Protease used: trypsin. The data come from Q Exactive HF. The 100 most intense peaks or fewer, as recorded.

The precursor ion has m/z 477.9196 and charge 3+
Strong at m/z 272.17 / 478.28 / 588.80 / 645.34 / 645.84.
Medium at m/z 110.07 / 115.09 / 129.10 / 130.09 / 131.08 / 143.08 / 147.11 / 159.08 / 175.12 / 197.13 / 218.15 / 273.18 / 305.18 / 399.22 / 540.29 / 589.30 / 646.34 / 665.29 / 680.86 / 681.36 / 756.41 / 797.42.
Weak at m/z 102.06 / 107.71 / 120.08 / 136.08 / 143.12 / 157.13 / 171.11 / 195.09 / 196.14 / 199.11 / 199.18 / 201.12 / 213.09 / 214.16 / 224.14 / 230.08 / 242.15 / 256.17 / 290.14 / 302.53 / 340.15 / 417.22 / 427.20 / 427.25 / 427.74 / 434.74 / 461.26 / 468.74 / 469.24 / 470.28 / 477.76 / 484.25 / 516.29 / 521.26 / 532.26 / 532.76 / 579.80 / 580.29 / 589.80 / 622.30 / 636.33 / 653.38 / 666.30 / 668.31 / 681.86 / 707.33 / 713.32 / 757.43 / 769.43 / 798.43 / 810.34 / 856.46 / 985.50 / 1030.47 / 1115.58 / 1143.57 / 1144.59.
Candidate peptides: {"AAIIRAEGESESAK": "very high"}
Modified residues: none
Calculated monoisotopic mass: 1430.7365 Da
Precursor mass error: +0.3 ppm
Bonds covered: 8 of 13
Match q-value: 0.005
Measured neutral mass: 1430.737 Da
Order not fixed by the main ion series: R5-E9, S10-E11
Peak annotations: 102.06 E immonium, 115.09 a2, 129.10 y1-H2O, 130.09 y1-NH3, 131.08 int(SA-CO), 143.08 b2, 147.11 y1, 159.08 int(SA), 201.12 y2-NH3, 218.15 y2, 256.17 b3, 305.18 y3, 470.28 int(IRAE), 521.26 y5, 532.26 y10^2+, 532.76 y10^2+ isotope, 579.80 y11-H2O^2+, 580.29 y11-NH3^2+, 588.80 y11^2+, 589.30 y11^2+ isotope, 589.80 y11^2+ 2nd isotope, 636.33 y12-H2O^2+, 645.34 y12^2+, 645.84 y12^2+ isotope, 646.34 y12^2+ 2nd isotope, 680.86 y13^2+, 681.36 y13^2+ isotope, 681.86 y13^2+ 2nd isotope